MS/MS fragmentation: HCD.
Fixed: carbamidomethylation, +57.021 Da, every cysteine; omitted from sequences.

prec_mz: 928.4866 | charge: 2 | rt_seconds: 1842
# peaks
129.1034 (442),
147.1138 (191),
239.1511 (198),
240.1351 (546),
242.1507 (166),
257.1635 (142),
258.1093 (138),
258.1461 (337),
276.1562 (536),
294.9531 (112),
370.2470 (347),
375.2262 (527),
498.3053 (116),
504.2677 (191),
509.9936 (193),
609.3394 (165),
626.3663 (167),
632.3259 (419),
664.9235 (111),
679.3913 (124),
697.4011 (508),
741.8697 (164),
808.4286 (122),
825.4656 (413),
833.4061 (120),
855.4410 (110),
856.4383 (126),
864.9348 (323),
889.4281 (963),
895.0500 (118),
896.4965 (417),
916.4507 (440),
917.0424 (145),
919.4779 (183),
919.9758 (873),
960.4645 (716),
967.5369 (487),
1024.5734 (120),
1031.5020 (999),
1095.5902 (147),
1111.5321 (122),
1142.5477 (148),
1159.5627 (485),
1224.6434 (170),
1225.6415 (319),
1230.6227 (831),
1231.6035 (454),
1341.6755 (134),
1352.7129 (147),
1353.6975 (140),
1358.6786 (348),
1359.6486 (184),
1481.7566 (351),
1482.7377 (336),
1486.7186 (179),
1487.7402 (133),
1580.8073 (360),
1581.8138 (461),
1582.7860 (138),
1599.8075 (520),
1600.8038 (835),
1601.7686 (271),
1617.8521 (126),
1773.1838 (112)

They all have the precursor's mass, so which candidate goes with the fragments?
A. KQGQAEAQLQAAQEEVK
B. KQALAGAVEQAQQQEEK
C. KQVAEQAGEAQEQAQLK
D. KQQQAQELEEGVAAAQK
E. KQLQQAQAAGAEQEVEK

E, namely KQLQQAQAAGAEQEVEK.

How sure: confident
Peak labels:
y1+ +K: 147.1138
y2+ +E: 276.1562
y3+ +V: 375.2262
y4+ +E: 504.2677
y5+ +Q: 632.3259
y8+ +GAE: 889.4281
y9+ +A: 960.4645
y10+ +A: 1031.5020
y11+ +Q: 1159.5627
y12+ +A: 1230.6227
y13+ +Q: 1358.6786
y14+ +Q: 1486.7186
y15+ +L: 1599.8075
b2+ +KQ: 257.1635
b3+ +L: 370.2470
b4+ +Q: 498.3053
b5+ +Q: 626.3663
b6+ +A: 697.4011
b7+ +Q: 825.4656
b8+ +A: 896.4965
b9+ +A: 967.5369
b10+ +G: 1024.5734
b11+ +A: 1095.5902
b12+ +E: 1224.6434
b13+ +Q: 1352.7129
b14+ +E: 1481.7566
b15+ +V: 1580.8073
b16++ +E: 855.4410
y1-H2O+: 129.1034
y2-H2O+: 258.1461
y11-NH3+: 1142.5477
y15-H2O+: 1581.8138
y15-NH3+: 1582.7860
b2-H2O+: 239.1511
b2-NH3+: 240.1351
b5-NH3+: 609.3394
b6-H2O+: 679.3913
b7-NH3+: 808.4286
p-H2O++: 919.4779
p-NH3++: 919.9758
internal QL: 242.1507
internal EQ: 258.1093
y15+ iso1: 1600.8038